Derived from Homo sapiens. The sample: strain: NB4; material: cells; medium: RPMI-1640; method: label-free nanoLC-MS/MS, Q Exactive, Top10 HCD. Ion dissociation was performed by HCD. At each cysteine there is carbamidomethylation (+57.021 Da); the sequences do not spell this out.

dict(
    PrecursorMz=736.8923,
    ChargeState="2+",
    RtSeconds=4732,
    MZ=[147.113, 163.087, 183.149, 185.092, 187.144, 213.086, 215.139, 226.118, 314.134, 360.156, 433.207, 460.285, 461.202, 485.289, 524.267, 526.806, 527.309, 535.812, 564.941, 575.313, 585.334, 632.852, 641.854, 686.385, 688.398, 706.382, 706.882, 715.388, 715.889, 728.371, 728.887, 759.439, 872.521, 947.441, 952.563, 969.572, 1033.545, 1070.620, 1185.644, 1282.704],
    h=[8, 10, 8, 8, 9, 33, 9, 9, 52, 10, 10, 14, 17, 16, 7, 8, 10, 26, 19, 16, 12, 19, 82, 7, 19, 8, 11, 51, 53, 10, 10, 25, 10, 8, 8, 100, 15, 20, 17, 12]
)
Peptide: [+43.0058]-FPDTPLALDANKK
Match probability: 99%
Also possible: -
Modified residues: carbamylation on the N-terminus | Elemental formula: C66H105N17O21 | Monoisotopic mass: 1471.7671 Da | Precursor mass error: +2.0 ppm | Explained intensity: 66% | Backbone bonds with an ion: 10 of 12 | Species: Homo sapiens | Order not fixed by the main ion series: A10-K12
Ion assignments: [(147.113, "y1"), (163.087, "a1"), (185.092, "internal PD-CO"), (213.086, "internal PD"), (314.134, "internal PDT"), (460.285, "y4"), (485.289, "y9++"), (524.267, "internal PDTPL"), (526.806, "y10-H2O++"), (527.309, "y10-H2O++ isotope"), (535.812, "y10++"), (575.313, "y5"), (632.852, "y12-H2O++"), (641.854, "y12++"), (688.398, "y6"), (728.371, "precursor-NH3++"), (759.439, "y7"), (872.521, "y8"), (969.572, "y9"), (1070.620, "y10"), (1185.644, "y11"), (1282.704, "y12")]